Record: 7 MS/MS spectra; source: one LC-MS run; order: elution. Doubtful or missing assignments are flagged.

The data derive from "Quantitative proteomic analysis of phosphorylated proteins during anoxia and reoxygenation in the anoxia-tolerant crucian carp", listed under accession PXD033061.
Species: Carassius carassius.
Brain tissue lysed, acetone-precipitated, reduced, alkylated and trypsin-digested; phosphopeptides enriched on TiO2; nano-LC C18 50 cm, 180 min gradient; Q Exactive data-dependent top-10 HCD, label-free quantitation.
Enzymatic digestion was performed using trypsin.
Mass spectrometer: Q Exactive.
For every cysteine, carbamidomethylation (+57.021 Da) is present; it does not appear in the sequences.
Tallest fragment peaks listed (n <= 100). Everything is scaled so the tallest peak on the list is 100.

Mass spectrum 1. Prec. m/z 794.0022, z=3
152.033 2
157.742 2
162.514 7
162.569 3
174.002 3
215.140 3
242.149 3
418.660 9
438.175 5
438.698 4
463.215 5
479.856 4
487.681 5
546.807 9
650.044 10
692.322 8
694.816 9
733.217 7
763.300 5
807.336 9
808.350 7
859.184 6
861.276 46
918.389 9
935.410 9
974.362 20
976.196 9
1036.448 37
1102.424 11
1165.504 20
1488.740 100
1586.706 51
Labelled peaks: 463.215 -> y4; 692.322 -> y6 +TQ; 807.336 -> y7 +D; 935.410 -> y8 +Q; 1036.448 -> y9 +T; 1165.504 -> y10 +E; 733.217 -> b6; 861.276 -> b7 +Q; 974.362 -> b8 +I; 487.681 -> b8^2; 1102.424 -> b9 +Q; 918.389 -> y8-NH3; 694.816 -> y12-H2O^2; 763.300 -> b7-H3PO4; 438.698 -> b8-H3PO4^2; 242.149 -> internal QI
Likeliest peptide: THDS(ph)PDQIQLETQDTQNSDK (fairly confident); T(ph)HDSPDQIQLETQDTQNSDK (doubtful)
Order taken from the database: T1-D6, T15-Q16, N17-K20

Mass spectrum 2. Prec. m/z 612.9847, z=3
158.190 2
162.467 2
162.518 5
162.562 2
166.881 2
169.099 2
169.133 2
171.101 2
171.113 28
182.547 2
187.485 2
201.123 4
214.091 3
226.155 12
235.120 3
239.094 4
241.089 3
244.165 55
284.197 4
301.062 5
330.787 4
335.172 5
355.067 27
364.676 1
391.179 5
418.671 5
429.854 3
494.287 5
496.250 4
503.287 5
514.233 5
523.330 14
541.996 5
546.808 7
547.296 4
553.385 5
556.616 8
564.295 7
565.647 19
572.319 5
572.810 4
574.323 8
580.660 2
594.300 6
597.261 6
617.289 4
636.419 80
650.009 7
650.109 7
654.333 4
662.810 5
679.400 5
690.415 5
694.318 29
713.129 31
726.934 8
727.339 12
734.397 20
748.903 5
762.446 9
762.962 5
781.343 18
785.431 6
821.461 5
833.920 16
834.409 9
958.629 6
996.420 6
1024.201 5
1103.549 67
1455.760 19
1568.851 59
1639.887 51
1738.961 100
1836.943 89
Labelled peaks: 244.165 -> y2 +PK; 597.261 -> y5 +ATT(ph); 694.318 -> y6 +P; 781.343 -> y7 +S; 391.179 -> y7^2; 1103.549 -> y10 +PPK; 833.920 -> y14^2; 171.113 -> b2 +VA; 284.197 -> b3 +I; 553.385 -> b5 +IR; 734.397 -> b6 +T(ph); 572.319 -> b10^2; 226.155 -> y2-H2O; 503.287 -> y10-H3PO4^2; 1455.760 -> y13-H3PO4; 1568.851 -> y14-H3PO4; 1639.887 -> y15-H3PO4; 636.419 -> b6-H3PO4; 523.330 -> b10-H3PO4^2; 1836.943 -> p; 169.099 -> internal PA
Likeliest peptide: VAIIRT(ph)PPKSPATT(ph)PK (fairly confident); VAIIRT(ph)PPKSPAT(ph)TPK (doubtful)
Order taken from the database: V1-A2, I4-R5, P7-K9, A12-T14, P15-K16

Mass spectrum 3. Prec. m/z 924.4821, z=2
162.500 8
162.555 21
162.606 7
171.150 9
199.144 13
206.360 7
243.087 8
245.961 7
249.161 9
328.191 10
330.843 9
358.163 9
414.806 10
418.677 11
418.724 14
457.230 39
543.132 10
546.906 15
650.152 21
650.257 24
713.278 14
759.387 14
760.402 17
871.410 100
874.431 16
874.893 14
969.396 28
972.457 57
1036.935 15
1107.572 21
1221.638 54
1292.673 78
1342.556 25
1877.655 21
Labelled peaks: 1107.572 -> y10; 1221.638 -> y11 +N; 1292.673 -> y12 +A; 199.144 -> b2 +VV; 328.191 -> b3 +E; 457.230 -> b4 +E; 171.150 -> a2; 358.163 -> internal VEE
Likeliest peptide: VVEEVANTSQLSTEITK (fairly confident)
Order taken from the database: T8-K17

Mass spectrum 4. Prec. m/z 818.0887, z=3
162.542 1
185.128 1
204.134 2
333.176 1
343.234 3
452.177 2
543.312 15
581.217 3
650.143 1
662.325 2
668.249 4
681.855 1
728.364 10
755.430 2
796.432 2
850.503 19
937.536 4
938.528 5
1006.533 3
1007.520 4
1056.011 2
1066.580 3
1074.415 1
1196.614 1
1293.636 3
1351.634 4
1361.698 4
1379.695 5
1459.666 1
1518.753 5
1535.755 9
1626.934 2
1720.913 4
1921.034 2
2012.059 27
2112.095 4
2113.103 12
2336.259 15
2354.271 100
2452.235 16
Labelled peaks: 1351.634 -> y11; 343.234 -> b3 +KLT; 1626.934 -> b15; 728.364 -> y6-H3PO4; 796.432 -> y14-H3PO4^2; 1720.913 -> y15-H3PO4; 2012.059 -> y18-H3PO4; 1006.533 -> y18-H3PO4^2; 2113.103 -> y19-H3PO4; 662.325 -> internal PGHELQ
Likeliest peptide: KLTPGHELQPLALIDARPCS(ph)R (fairly confident)
Order taken from the database: K1-T3, P4-P10, L11-D15, A16-R21

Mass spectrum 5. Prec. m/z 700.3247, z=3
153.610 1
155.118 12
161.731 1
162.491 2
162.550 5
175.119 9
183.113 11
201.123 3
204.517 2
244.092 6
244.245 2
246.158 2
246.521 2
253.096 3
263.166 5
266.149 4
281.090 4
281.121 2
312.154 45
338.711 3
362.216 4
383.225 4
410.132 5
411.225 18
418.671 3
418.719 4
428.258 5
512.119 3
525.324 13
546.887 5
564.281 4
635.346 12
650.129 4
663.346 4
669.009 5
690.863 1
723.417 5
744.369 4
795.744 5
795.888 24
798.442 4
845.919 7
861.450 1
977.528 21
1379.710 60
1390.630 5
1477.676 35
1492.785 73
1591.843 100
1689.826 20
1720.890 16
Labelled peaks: 175.119 -> y1 +R; 525.324 -> y4 +PPR; 263.166 -> y4^2; 723.417 -> y6 +PT; 362.216 -> y6^2; 1477.676 -> y13; 795.888 -> y14^2 +L; 1689.826 -> y15 +V; 281.090 -> b2 +S(ph)L; 410.132 -> b3 +E; 977.528 -> y9-H3PO4; 1379.710 -> y13-H3PO4; 1492.785 -> y14-H3PO4; 1591.843 -> y15-H3PO4; 1720.890 -> y16-H3PO4; 183.113 -> b2-H3PO4; 312.154 -> b3-H3PO4; 411.225 -> b4-H3PO4; 253.096 -> a2; 201.123 -> internal LS; 244.092 -> internal DQ
Likeliest peptide: S(ph)LEVLSVTDQGS(ph)PTPPRR (fairly confident); S(ph)LEVLS(ph)VTDQGSPTPPRR (doubtful); S(ph)LEVLSVT(ph)DQGSPTPPRR (doubtful)
Order taken from the database: S1-L2, S6-S12, P13-T14, P15-R17

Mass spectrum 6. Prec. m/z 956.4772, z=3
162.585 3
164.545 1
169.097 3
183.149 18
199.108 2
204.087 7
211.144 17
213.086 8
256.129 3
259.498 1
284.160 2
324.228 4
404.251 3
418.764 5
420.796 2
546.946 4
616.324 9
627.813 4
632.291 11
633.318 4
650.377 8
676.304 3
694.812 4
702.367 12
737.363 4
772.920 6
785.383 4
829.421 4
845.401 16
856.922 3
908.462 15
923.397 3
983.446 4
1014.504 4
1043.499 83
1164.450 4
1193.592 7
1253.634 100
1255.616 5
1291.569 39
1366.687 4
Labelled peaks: 633.318 -> y5; 845.401 -> y7 +PD; 1043.499 -> y9 +PT; 1253.634 -> y11 +PL; 1291.569 -> b11; 694.812 -> b12^2 +P; 983.446 -> b9-H3PO4; 1193.592 -> b11-H3PO4; 702.367 -> b13-H3PO4^2; 183.149 -> internal PL-CO; 199.108 -> internal PT; 211.144 -> internal PL; 213.086 -> internal PD; 324.228 -> internal LPI
Likeliest peptide: LAQDNRTDS(ph)PLPILPLPTPDVETER (leaning); LAQDNRT(ph)DSPLPILPLPTPDVETER (doubtful)

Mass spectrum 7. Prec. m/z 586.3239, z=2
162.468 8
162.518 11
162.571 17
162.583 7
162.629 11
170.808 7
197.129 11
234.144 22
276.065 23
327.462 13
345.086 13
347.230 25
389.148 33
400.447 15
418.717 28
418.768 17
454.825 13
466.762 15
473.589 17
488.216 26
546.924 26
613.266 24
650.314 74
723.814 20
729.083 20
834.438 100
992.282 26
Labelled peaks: 234.144 -> y2 +SK; 347.230 -> y3 +I; 834.438 -> y7; 613.266 -> b5; 197.129 -> a2; 389.148 -> internal ICD; 488.216 -> internal CDLV
Likeliest peptide: (pyro)-QLICDLVISK (fairly confident)
Order taken from the database: Q1-I3, C4-D5, L6-V7, S9-K10